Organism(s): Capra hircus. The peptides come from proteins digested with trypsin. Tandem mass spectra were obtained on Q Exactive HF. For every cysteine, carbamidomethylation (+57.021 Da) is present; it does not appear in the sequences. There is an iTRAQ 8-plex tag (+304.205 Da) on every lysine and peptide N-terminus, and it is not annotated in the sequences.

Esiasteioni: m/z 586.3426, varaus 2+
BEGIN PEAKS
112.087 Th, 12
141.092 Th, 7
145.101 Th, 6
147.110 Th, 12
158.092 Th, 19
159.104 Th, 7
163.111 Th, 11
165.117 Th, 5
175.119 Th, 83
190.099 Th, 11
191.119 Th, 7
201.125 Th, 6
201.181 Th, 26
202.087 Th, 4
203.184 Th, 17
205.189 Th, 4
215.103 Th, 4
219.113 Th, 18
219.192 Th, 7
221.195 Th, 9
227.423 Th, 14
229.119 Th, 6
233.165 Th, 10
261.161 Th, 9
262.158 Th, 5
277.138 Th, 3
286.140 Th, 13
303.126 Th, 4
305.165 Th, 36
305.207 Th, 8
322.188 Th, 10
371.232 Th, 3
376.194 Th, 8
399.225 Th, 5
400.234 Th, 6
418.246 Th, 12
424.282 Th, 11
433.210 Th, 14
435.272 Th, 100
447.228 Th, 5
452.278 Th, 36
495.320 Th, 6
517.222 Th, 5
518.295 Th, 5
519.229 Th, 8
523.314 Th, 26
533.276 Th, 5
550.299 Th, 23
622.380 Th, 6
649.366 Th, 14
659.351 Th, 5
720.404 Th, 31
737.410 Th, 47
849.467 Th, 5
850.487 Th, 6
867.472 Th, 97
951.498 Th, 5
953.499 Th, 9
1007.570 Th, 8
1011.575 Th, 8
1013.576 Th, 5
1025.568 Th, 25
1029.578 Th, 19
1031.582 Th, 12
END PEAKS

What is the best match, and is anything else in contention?
1. FAVDLFR - 99%

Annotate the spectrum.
{"imm(R-NH3)": 112.087, "y1-NH3+": 158.092, "y1+": 175.119, "int DL-CO": 201.125, "int VD": 215.103, "int DL": 229.119, "int LF-CO": 233.165, "int LF": 261.161, "int AVD": 286.140, "y2-NH3+": 305.165, "y2+": 322.188, "int AVDL": 399.225, "y3-NH3+": 418.246, "a1+": 424.282, "y3+": 435.272, "b1+": 452.278, "a2+": 495.320, "b2+": 523.314, "y4-NH3+": 533.276, "y4+": 550.299, "b3+": 622.380, "y5+": 649.366, "y6+": 720.404, "b4+": 737.410, "b5+": 850.487}

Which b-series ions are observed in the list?
b1, b2, b3, b4 and b5.

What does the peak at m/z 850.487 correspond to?
At m/z 850.487 the ion is b5+, which denotes the first 5 residues (FAVDL), charge 1+.

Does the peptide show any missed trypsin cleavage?
The peptide contains none.

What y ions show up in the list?
y1, y2, y3, y4, y5 and y6.